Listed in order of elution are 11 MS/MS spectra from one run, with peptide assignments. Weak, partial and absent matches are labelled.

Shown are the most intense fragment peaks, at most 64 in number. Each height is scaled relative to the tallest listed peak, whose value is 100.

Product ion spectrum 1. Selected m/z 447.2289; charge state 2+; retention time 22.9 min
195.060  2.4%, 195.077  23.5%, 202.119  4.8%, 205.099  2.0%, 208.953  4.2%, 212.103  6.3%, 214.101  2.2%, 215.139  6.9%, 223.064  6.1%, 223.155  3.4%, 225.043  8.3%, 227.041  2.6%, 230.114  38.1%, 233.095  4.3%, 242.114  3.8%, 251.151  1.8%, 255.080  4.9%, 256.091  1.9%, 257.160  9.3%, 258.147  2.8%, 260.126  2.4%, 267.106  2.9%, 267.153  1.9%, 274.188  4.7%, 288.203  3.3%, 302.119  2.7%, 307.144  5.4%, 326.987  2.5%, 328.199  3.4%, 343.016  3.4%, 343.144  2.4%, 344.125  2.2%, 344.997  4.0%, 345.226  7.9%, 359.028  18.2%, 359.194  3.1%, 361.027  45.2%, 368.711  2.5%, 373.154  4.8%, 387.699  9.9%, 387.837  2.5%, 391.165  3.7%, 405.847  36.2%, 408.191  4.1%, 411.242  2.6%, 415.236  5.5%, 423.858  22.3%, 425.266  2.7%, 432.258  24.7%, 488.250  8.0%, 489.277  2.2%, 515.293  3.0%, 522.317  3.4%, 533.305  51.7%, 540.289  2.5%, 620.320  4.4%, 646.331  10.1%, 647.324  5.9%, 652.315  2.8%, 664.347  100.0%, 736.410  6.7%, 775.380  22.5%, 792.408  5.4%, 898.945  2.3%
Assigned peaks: 274.19 y2, 345.23 y3, 432.26 y4, 533.31 y5, 267.15 y5^2+, 664.35 y6, 792.41 y7, 230.11 b2, 257.16 y2-NH3, 328.20 y3-NH3, 515.29 y5-H2O, 646.33 y6-H2O, 647.32 y6-NH3, 775.38 y7-NH3, 387.70 y7-H2O^2+, 212.10 b2-H2O, 343.14 b3-H2O, 344.13 b3-NH3, 202.12 a2, 205.10 internal MT-CO, 233.10 internal MT, 242.11 internal TSA-H2O, 258.15 internal SAV, 260.13 internal TSA, 359.19 internal TSAV, 391.17 internal MTSA
Possible identities:
* TQMTSAVR: 99%
Neutral mass: 892.443 Da

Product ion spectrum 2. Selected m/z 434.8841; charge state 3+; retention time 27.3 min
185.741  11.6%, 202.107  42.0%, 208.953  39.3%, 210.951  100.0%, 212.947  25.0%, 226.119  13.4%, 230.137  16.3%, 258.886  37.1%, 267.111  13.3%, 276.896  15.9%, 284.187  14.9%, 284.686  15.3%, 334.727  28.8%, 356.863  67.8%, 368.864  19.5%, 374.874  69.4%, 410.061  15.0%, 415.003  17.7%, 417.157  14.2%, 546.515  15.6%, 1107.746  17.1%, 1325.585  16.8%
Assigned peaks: nothing assigned
Possible identities: no reliable match
Neutral mass: 1301.630 Da

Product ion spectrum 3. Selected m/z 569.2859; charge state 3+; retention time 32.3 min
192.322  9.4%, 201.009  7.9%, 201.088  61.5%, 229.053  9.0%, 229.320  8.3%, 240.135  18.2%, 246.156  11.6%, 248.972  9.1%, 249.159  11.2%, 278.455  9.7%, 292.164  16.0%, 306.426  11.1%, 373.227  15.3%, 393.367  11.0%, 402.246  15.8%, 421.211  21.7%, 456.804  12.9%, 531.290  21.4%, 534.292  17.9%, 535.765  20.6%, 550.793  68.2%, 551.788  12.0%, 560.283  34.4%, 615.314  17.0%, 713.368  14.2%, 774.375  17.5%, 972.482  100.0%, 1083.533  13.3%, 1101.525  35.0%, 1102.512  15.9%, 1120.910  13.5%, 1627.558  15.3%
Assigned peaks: 402.25 y3, 531.29 y4, 774.38 y6, 972.48 y8, 1101.53 y9, 615.31 y10^2+, 201.09 b2, 421.21 internal YKE, 534.29 internal ELYK
Possible identities:
* AELYKEPTNEELNR: 99%
Neutral mass: 1704.836 Da

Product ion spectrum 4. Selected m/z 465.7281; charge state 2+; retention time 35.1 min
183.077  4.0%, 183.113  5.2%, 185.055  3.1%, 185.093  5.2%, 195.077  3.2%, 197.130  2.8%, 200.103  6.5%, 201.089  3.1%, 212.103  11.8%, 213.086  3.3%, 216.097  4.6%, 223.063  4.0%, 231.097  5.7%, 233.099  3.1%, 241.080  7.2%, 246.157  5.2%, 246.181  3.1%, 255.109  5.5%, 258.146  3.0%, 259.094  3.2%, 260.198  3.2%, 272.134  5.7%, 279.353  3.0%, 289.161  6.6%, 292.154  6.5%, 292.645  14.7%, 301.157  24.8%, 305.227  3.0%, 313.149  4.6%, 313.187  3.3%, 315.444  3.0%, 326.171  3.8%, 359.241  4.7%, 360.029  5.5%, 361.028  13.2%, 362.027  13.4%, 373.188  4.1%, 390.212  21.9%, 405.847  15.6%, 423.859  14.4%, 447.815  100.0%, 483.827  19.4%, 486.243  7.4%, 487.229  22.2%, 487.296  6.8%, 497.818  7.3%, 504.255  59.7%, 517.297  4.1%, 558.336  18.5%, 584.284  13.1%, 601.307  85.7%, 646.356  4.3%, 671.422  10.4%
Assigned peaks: 289.16 y2, 390.21 y3, 504.26 y4, 601.31 y5, 301.16 y5^2+, 183.08 b2, 272.13 y2-NH3, 373.19 y3-NH3, 486.24 y4-H2O, 487.23 y4-NH3, 584.28 y5-NH3, 292.15 y5-H2O^2+, 292.65 y5-NH3^2+, 212.10 internal PN, 216.10 internal NT, 313.15 internal PNT
Possible identities:
* [-17.0265]-QAFPNTNR: 99%
Neutral mass: 929.442 Da

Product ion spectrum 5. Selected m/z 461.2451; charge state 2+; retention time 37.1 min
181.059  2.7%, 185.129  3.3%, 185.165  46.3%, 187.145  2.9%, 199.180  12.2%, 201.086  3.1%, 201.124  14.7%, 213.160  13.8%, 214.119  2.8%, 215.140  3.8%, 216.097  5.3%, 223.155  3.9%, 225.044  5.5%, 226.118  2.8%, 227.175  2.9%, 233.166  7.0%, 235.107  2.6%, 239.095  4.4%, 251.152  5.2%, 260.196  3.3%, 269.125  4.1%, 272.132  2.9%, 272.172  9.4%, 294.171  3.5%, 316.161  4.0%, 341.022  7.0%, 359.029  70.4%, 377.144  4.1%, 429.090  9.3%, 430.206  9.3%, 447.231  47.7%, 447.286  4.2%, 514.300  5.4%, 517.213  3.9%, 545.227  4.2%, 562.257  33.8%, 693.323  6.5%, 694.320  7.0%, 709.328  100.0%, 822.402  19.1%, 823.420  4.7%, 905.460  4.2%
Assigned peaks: 447.23 y4, 562.26 y5, 709.33 y6, 213.16 b2, 316.16 y3-NH3, 430.21 y4-NH3, 545.23 y5-NH3, 185.17 a2, 216.10 internal NT, 377.14 internal FDN
Possible identities:
* VLFDNTGR: 99%
Neutral mass: 920.476 Da

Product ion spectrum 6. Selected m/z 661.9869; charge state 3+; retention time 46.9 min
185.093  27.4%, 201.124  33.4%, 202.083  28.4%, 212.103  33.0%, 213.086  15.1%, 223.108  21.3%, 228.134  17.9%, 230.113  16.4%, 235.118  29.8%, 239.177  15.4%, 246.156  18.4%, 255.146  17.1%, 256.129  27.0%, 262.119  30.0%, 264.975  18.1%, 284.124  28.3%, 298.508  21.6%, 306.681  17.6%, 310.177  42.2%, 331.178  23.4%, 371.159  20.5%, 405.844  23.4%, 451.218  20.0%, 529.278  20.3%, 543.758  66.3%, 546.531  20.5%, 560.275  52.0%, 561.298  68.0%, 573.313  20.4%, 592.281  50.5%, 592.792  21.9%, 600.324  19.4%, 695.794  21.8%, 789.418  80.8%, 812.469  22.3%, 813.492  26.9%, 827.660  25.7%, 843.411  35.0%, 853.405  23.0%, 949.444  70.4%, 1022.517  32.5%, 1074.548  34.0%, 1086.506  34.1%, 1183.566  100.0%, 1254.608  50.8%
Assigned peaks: 561.30 y5, 789.42 y7, 949.44 y8, 1086.51 y9, 543.76 y9^2+, 1183.57 y10, 592.28 y10^2+, 1254.61 y11, 843.41 y16^2+, 202.08 b2, 201.12 internal TV, 212.10 internal NP, 235.12 internal PH, 262.12 internal GGF, 529.28 internal PGGFGI
Possible identities:
* SNPGGFGIAPHC[+57.0215]LDEGTVR: 90%
Neutral mass: 1982.939 Da

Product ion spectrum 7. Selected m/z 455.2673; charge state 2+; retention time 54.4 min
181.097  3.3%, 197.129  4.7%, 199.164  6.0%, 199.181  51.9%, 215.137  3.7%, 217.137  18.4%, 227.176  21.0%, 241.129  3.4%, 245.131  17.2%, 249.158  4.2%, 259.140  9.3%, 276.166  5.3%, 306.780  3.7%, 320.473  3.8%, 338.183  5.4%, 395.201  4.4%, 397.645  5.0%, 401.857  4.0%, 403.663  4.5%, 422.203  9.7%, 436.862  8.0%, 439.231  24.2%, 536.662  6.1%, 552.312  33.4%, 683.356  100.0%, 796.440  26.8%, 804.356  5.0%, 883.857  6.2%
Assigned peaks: 276.17 y2, 439.23 y3, 552.31 y4, 683.36 y5, 796.44 y6, 227.18 b2, 259.14 y2-NH3, 422.20 y3-NH3, 199.18 a2, 217.14 internal LM-CO, 245.13 internal LM
Possible identities:
* LLMLYTR: 99%
Neutral mass: 908.520 Da

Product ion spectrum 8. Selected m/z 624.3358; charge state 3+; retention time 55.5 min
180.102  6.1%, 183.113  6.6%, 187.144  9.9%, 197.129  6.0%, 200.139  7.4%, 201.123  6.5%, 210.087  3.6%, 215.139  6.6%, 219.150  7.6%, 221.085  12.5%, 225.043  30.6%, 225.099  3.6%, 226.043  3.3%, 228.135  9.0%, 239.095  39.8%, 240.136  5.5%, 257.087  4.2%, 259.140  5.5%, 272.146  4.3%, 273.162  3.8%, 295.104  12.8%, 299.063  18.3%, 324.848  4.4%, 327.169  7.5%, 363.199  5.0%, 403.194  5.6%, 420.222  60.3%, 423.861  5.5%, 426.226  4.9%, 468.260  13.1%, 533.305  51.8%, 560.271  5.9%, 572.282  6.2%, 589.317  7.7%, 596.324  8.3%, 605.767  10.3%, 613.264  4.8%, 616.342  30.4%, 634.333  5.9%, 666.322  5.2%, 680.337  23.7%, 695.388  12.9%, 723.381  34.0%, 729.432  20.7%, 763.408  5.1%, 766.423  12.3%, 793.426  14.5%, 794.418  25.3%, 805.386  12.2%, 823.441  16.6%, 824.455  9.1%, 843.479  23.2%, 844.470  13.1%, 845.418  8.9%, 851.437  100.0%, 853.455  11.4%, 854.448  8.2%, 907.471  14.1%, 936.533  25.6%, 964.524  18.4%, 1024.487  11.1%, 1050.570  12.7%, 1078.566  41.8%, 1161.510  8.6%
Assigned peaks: 363.20 y3, 420.22 y4, 533.31 y5, 680.34 y6, 793.43 y7, 907.47 y8, 468.26 b4, 723.38 b7, 794.42 b8, 851.44 b9, 426.23 b9^2+, 964.52 b10, 1078.57 b11, 596.32 b12^2+, 259.14 y2-NH3, 403.19 y4-NH3, 616.34 y6-CH4SO, 729.43 y7-CH4SO, 634.33 b6-H2O, 197.13 a2, 695.39 a7, 766.42 a8, 823.44 a9, 936.53 a10, 1050.57 a11, 183.11 internal IS-H2O, 200.14 internal IN-CO, 201.12 internal IS, 228.14 internal IN, 327.17 internal PSAA
Possible identities:
* [-17.0265]-QISRPSAAGINLM[+15.9949]IGSTR: 99%
Neutral mass: 1869.986 Da

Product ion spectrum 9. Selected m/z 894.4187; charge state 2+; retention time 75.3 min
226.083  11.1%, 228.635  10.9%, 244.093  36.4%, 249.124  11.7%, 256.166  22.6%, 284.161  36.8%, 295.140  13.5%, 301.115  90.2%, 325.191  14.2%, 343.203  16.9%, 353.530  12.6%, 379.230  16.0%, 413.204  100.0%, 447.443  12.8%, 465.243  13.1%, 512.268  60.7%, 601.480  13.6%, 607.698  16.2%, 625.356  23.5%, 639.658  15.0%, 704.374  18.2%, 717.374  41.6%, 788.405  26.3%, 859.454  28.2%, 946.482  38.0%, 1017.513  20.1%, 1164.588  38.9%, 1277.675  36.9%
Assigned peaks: nothing assigned
Possible identities: unidentified
Neutral mass: 1786.823 Da

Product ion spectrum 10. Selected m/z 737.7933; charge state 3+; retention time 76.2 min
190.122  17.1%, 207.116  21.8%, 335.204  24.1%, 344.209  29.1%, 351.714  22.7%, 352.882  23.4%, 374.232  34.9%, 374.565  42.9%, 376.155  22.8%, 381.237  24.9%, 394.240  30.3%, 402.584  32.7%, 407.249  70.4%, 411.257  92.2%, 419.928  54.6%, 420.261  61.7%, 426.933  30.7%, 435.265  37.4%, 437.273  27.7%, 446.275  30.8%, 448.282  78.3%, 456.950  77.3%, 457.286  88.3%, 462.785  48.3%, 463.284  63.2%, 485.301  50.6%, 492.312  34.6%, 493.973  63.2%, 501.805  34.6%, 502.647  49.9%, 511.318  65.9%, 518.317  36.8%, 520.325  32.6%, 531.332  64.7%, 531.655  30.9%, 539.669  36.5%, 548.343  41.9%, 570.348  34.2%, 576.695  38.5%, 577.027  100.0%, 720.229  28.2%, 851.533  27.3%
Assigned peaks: nothing assigned
Possible identities: unidentified
Neutral mass: 2210.358 Da

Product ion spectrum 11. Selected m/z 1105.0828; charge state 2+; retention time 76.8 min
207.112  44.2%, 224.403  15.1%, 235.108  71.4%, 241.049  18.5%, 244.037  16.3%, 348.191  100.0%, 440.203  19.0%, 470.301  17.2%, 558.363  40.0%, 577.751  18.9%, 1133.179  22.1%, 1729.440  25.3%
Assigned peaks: 558.36 y5, 235.11 b2, 348.19 b3, 470.30 y4-NH3, 207.11 a2
Possible identities:
* SFLVLGFSNENESNIANIIK: 60%
Neutral mass: 2208.151 Da

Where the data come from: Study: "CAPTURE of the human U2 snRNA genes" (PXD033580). The sample analysed here came from Homo sapiens. Formaldehyde crosslinking, nuclei isolation, urea/SDS washes of chromatin, sonication to 200 bp, streptavidin agarose pull-down of biotinylated dCas9, trypsin digestion; label-free LC-MS/MS on a Q Exactive. Sample conditions: strain: HEK293 stably expressing dCas9BAP and BirA; material: crosslinked chromatin; treatment: PSE guide RNA (G6); time: 24 h after guide transfection; extract: streptavidin pull-down of biotinylated dCas9. Proteins were subjected to digestion with trypsin. Mass spectrometer: Q Exactive. Fragmentation method: HCD.